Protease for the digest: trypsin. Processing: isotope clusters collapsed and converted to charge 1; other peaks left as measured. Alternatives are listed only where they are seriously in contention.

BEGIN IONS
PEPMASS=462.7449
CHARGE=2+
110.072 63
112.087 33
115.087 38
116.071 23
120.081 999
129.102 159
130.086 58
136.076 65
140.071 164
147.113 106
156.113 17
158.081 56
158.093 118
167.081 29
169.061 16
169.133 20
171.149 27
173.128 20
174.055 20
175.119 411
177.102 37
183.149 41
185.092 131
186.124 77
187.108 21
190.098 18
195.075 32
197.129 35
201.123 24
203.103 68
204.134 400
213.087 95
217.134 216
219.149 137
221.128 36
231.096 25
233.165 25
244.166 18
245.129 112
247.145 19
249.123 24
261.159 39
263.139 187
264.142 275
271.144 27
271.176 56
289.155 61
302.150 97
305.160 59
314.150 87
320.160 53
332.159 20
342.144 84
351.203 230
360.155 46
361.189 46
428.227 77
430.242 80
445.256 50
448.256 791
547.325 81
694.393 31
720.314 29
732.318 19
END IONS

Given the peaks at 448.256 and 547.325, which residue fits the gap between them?
Observed 99.069, residue mass 99.068, matched to valine (V).

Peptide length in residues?
A total of 8 residues.

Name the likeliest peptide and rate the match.
ETFVPFGK, very high

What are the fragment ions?
120.081 → imm F
129.102 → y_1-H2O
130.086 → y_1-NH3
147.113 → y_1
169.133 → int(VP-CO)
186.124 → y_2-H2O
187.108 → y_2-NH3
197.129 → int(VP)
203.103 → a_2
204.134 → y_2
213.087 → b_2-H2O
217.134 → int(PF-CO)
219.149 → int(FV-CO)
221.128 → int(TF-CO)
231.096 → b_2
245.129 → int(PF)
247.145 → int(FV)
249.123 → int(TF)
302.150 → int(PFG)
351.203 → y_3
360.155 → b_3-H2O
430.242 → y_4-H2O
448.256 → y_4
547.325 → y_5
694.393 → y_6

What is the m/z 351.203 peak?
Peak m/z 351.203 -> y_3: the last 3 residues (FGK), charge 1+.

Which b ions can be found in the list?
b2.

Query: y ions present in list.
y1, y2, y3, y4, y5 and y6.

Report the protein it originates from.
Histone acetyltransferase type B catalytic subunit (LOC118277976, A0A9R0EYU4, Spodoptera frugiperda), residues 118 to 125; it is shared, with other genes numbering 1.